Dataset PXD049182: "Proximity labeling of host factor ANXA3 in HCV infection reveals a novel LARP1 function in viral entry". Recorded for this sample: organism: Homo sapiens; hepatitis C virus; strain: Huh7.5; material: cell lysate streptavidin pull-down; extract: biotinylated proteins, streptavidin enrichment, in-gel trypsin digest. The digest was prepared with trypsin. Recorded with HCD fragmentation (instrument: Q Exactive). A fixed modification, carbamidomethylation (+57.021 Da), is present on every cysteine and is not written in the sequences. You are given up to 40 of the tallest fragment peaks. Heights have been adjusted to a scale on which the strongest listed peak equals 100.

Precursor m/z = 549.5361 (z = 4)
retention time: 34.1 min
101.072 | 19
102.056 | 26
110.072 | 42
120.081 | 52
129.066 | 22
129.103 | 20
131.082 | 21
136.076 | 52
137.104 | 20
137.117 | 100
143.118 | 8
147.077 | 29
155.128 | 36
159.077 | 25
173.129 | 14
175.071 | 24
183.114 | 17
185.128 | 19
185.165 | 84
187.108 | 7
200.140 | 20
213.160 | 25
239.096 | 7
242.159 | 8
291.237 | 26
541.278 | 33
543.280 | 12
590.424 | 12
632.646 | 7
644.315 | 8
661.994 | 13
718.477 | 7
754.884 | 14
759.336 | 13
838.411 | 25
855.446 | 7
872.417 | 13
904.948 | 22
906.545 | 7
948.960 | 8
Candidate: IVSSSDVGHDEYSTQSLVK[Label:13C(6)15N(2)]K[Label:13C(6)15N(2)] (confidence 0.90)
Modifications: a heavy SILAC label on K19 and a heavy SILAC label on K20
Monoisotopic mass: 2194.1088 Da
Error: +2.9 ppm
Bonds covered: 8 of 19
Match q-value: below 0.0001
Source protein: Spectrin beta chain, non-erythrocytic 1 (SPTBN1, Q01082)
Residues the ladder does not order: I1-V2, S5-Y12, S13-T14, S16-V18
Peak assignments:
101.07: imm(Q)
102.06: imm(E)
110.07: imm(H)
136.08: imm(Y)
137.12: y1-H2O
155.13: y1
185.17: a2
213.16: b2
291.24: y2
590.42: y5
632.65: y17(3+)
718.48: y6
904.95: y16(2+)
906.55: y8